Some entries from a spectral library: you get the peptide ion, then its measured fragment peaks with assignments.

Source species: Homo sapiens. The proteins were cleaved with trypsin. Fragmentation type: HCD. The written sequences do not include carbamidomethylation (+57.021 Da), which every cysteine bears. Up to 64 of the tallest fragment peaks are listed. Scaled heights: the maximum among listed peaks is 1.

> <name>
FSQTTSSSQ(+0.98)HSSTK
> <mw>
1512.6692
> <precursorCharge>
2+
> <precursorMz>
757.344
M/Z	height	label
101.0715	0.712	Q immonium
120.0812	0.568	F immonium
129.1023	0.128	y1-H2O
147.1128	0.101	y1
155.0817	0.132
207.1132	0.184	a2
210.1122	0.222
216.0985	0.169	internal SQ
230.1143	0.088	internal QT
235.1081	0.123	b2
239.1144	0.095
240.0983	0.079
248.1611	0.109	y2
252.1345	0.096
257.1246	0.171
258.1452	0.085
275.1718	0.078
299.1350	0.098	internal SQT-H2O
317.1454	0.079	internal SQT
335.1926	0.134	y3
341.1826	0.239
345.1565	0.210	b3-H2O
355.2345	0.151
363.1664	0.103	b3
368.1575	0.084
385.2203	0.143
386.2041	0.233
403.2297	0.123
422.2245	0.219	y4
446.2041	0.096	b4-H2O
464.2162	0.108	b4
483.2932	0.113
495.2560	0.146
513.2795	0.152
514.2631	0.235
531.2890	0.297
559.2828	0.249	y5
611.3508	0.116
613.7709	0.101
622.2802	0.088
631.2864	0.238	y12-H2O 2+
631.3416	0.098
631.7825	0.359	y12-NH3 2+
644.3724	0.094
657.2819	0.082
674.8015	0.104	y13-H2O 2+
683.8070	0.203	y13 2+
725.8742	0.098
739.3293	0.132	b7
740.4323	0.139
748.3362	0.117	parent-H2O 2+
775.3588	0.270	y7
862.3903	0.405	y8
949.4232	0.839	y9
1017.5576	0.134
1018.5663	0.194
1019.5350	0.117
1032.4594	0.097	y10-H2O
1050.4691	1.000	y10
1076.5503	0.089
1115.4929	0.104
1133.5044	0.149	y11-H2O
1151.5182	0.982	y11
1262.5516	0.127	y12-NH3
END
Conf.: 0.99

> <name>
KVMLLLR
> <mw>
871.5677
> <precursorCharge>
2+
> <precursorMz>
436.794
M/Z	height	label
120.0819	0.021
129.1033	0.582
158.0935	0.017	y1-NH3
175.1203	0.122	y1
183.1506	0.136
199.1820	0.014	internal LL-CO
200.1771	0.019	a2
203.1229	0.012	internal VM-CO
210.1618	0.035	b2-H2O
211.1458	0.056	b2-NH3
215.1230	0.019
217.1383	0.019	internal ML-CO
227.1767	0.016	internal LL
228.1722	0.043	b2
231.1180	0.020	internal VM
245.1339	0.026	internal ML
271.1784	0.041	y2-NH3
288.2049	0.032	y2
341.2029	0.017	b3-H2O
342.1836	0.010	b3-NH3
344.2030	0.024	internal VML
358.2179	0.032	internal MLL
359.2155	0.017	b3
384.2631	0.029	y3-NH3
401.2898	0.082	y3
428.2817	0.093	parent-NH3 2+
432.2486	0.016
457.2883	0.014	internal VMLL
497.3499	0.011	y4-NH3
514.3752	0.184	y4
545.3376	0.012
628.3903	0.021	y5-NH3
645.4164	1.000	y5
744.4852	0.595	y6
754.4689	0.063
END
Conf.: 0.99